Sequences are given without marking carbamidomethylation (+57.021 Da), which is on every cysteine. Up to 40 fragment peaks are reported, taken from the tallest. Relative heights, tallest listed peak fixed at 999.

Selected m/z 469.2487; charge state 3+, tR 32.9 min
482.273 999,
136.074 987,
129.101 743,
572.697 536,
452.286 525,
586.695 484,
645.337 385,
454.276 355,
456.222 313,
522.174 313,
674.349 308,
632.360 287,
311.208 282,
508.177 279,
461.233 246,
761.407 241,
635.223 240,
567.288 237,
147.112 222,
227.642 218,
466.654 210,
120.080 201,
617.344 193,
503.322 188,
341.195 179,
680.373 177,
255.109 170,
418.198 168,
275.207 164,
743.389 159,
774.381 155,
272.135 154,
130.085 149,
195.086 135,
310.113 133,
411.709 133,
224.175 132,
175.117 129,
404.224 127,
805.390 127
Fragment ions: 129.101 = y(1)-H2O | 130.085 = y(1)-NH3 | 136.074 = immonium Y | 147.112 = y(1) | 255.109 = b(2)-NH3 | 272.135 = b(2) | 275.207 = y(2) | 341.195 = a(3) | 454.276 = a(4) | 482.273 = b(4) | 503.322 = y(4) | 617.344 = a(5) | 632.360 = y(5) | 645.337 = b(5) | 743.389 = y(6)-H2O | 761.407 = y(6) | 774.381 = b(6)
Leading candidate: DRPIYEEDLKK, 0.99
Mods: none; Formula: C62H100N16O21; Bond coverage: 7 of 10; Protein match: Mucin-2 (MUC2, Q02817); Residues: 1170-1180; Species: Homo sapiens; Neutral mass: 1404.724 Da; Order taken from the database: D1-R2, P3-I4, D8-L9

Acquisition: The sample was sourced from Homo sapiens. Digestion was done with trypsin. Instrument and fragmentation method: Orbitrap Eclipse, HCD.